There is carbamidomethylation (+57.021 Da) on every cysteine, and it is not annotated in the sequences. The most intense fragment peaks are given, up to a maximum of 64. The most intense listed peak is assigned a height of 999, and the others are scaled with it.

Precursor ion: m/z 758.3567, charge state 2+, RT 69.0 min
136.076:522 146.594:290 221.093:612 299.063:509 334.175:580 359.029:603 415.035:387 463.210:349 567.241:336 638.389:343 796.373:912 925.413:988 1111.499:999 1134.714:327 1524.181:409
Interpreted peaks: y3 +CQR 463.210, y5 +K[+42.0106]Y 796.373, y6 +E 925.413, y7 +W 1111.499, b2 +YG 221.093, b3 +L 334.175, immonium Y 136.076
Match: YGLAWEK[+42.0106]YCQR - 0.99
PTMs: acetylation on K7 | Molecular formula: C69H98N18O19S | Precursor mass error: +0.8 ppm | Explained intensity: 61% | Backbone bonds with an ion: 6 of 10 | Stretches of unproven order: Y1-G2, K7-Y8, C9-R11

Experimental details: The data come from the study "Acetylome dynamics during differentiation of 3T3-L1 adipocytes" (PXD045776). The analysed material came from Mus musculus. Sample conditions: strain: 3T3-L1; material: differentiating adipocyte cells; extract: acetyl-lysine peptide immunoaffinity enrichment. Proteins were cut into peptides with trypsin. Spectrometer: Q Exactive HF.